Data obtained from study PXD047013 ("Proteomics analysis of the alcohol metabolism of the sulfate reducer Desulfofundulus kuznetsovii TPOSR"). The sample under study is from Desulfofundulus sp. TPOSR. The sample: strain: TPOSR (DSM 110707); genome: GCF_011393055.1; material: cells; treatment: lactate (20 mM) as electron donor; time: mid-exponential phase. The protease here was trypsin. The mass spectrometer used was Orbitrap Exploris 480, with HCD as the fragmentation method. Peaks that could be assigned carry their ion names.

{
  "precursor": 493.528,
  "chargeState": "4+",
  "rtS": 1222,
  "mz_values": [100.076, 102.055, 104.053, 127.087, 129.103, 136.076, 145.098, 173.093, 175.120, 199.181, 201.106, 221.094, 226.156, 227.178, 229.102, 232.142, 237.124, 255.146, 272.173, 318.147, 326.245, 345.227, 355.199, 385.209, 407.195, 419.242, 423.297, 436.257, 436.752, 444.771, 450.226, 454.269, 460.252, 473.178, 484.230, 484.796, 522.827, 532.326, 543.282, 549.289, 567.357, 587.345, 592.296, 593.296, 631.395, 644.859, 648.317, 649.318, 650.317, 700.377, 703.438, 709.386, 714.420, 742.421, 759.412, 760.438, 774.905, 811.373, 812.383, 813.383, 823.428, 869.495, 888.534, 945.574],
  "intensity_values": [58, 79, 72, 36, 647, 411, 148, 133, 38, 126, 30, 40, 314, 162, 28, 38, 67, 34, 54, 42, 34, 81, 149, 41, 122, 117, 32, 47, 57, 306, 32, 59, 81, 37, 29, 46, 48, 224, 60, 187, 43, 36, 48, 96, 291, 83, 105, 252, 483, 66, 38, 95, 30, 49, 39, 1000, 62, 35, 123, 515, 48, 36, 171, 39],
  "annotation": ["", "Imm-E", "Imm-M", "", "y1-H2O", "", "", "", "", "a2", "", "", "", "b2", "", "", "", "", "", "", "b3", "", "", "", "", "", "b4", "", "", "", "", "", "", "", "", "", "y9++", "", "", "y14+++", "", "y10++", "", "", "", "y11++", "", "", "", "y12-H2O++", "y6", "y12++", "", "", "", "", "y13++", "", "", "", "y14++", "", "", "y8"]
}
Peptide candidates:
1) ILVPMEDEVEIKDGKKK	probable
Mods: none
Elemental formula: C87H151N21O28S
Calculated monoisotopic mass: 1970.0758 Da
Protein match: Transcription termination/antitermination protein NusG (nusG, A0A1M6LZQ8)
Looks chimeric with: ATYGMDIGR (2+), giving b2 173.093, y1 175.120, y2 232.142, y3 345.227, y4 460.252, y6 648.317, y7 811.373